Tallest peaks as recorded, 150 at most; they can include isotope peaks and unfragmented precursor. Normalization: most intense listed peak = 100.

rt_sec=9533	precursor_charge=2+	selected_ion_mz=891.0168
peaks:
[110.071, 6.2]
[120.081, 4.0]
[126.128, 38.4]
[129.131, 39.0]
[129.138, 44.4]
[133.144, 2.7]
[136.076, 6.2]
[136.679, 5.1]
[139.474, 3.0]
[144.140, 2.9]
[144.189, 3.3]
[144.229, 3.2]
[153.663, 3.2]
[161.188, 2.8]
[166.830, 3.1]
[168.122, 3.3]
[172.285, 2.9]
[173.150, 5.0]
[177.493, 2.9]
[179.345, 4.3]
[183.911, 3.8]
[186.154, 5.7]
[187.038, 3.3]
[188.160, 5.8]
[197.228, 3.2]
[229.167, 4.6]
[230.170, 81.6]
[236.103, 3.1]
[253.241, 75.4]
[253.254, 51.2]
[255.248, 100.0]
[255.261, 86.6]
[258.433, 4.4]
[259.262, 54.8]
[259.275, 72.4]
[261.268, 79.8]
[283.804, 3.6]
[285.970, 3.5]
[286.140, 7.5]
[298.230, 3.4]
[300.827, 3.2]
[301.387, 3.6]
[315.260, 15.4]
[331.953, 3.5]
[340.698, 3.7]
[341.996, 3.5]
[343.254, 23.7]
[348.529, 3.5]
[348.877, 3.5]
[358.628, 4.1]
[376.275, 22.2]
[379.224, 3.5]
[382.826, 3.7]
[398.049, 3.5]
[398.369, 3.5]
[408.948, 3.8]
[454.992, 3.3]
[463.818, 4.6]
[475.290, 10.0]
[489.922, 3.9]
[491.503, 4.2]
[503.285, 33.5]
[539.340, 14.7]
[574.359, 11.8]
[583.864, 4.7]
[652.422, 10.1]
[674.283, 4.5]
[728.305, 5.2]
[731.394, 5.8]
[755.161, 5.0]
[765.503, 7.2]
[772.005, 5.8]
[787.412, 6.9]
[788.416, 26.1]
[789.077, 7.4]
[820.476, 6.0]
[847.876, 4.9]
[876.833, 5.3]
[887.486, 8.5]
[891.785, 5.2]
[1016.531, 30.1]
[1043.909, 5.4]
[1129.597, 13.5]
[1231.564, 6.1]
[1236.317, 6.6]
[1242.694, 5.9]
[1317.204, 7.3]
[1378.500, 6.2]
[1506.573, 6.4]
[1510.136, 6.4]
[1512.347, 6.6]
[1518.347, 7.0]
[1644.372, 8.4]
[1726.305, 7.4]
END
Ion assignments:
376.28 y1
539.34 y2
652.42 y3
765.50 y4
343.25 b1
503.29 b2
731.39 b4
788.42 b5
887.49 b6
1016.53 b7
1242.69 b9
315.26 a1
475.29 a2
574.36 a3
286.14 int VEG
136.08 imm(Y)
230.17 whole tag
126.13 reporter
129.13 reporter
129.14 reporter
Sequences that fit:
#1 [TMT6plex]-LC[Carbamidomethyl]VEGVELLYK[TMT6plex], 99%
Mods: a TMT 6/10/11-plex tag on the N-terminus, carbamidomethylation on C2 and a TMT 6/10/11-plex tag on K11
Formula: C76[13C]8H139N15[15N]2O22S
Precursor error: -1.1 ppm
Intensity explained: 35%
Bond coverage: 9 of 10
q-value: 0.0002
Protein match: L-2-hydroxyglutarate dehydrogenase, mitochondrial (MGAL_10B056556, A0A8B6CIF1)
Taxon: Mytilus galloprovincialis
Residues whose order the peaks leave open: V3-E4

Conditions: Sampled organism(s): Mytilus galloprovincialis. The peptides result from digestion with trypsin. The mass spectrometer used for acquisition was LTQ Orbitrap Elite.